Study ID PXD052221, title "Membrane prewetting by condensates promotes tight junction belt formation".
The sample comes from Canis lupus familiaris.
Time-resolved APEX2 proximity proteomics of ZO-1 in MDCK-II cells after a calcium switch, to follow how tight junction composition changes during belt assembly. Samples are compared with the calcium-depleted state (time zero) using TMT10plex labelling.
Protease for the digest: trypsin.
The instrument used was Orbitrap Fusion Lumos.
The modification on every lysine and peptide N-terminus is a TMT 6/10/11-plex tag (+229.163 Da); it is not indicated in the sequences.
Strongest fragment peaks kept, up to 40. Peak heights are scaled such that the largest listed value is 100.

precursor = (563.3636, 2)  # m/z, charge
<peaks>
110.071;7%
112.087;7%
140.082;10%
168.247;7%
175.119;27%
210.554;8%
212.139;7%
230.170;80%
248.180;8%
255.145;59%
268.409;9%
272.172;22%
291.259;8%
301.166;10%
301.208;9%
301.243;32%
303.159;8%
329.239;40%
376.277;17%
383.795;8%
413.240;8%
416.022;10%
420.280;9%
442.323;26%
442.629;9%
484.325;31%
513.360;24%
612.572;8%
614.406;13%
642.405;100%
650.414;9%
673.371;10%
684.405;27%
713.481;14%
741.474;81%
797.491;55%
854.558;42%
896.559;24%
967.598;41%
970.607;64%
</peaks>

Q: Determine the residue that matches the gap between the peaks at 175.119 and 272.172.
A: The match is proline (P): gap 97.053, residue mass 97.053.

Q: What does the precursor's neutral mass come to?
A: First m/z − 1.00728, then × 2: 1124.713 Da.

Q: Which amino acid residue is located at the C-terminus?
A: Arginine, symbol R.

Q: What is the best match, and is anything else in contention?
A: VLAEVLPR
Confidence in the match: very high

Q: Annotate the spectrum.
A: 175.12 is y1, 272.17 is y2, 484.33 is y4, 684.41 is y6, 797.49 is y7, 329.24 is b1, 442.32 is b2, 513.36 is b3, 642.41 is b4, 741.47 is b5, 854.56 is b6, 255.15 is y2-17, 301.24 is a1, 614.41 is a4, 713.48 is a5, 413.24 is LAEV internal, 112.09 is R-17 immonium, 230.17 is tag ion

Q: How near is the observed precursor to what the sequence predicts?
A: By calculation the m/z is 563.3633, which means an error of +0.5 ppm.